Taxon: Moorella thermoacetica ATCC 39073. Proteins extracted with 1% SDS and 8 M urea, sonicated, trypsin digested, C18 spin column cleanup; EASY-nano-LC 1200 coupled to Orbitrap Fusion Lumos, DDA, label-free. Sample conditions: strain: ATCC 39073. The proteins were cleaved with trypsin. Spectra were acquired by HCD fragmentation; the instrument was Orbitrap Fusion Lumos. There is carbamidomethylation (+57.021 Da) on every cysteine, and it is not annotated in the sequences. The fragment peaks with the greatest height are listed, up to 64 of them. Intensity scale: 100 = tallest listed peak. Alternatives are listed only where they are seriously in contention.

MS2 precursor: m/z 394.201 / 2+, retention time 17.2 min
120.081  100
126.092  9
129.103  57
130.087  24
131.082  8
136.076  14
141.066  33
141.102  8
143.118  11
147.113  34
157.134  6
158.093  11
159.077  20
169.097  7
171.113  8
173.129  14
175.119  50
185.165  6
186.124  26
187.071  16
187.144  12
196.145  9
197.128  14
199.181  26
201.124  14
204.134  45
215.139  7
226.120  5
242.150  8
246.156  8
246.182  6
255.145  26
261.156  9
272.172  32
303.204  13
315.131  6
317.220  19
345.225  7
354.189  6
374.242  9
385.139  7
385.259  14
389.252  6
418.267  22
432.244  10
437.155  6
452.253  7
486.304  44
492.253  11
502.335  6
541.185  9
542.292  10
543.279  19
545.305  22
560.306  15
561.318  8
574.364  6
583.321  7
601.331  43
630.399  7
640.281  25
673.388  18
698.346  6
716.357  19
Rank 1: ADDTLPR, probability 99%
Chemical formula: C32H54N10O13 | Bonds covered: 6 of 6 | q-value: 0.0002 | Measured neutral mass: 786.387 Da
Fragment assignments:
158.093 y1-NH3
159.077 a2
175.119 y1
187.071 b2
255.145 y2-NH3
272.172 y2
385.139 b4-H2O
385.259 y3
486.304 y4
583.321 y5-H2O
601.331 y5
698.346 y6-H2O
716.357 y6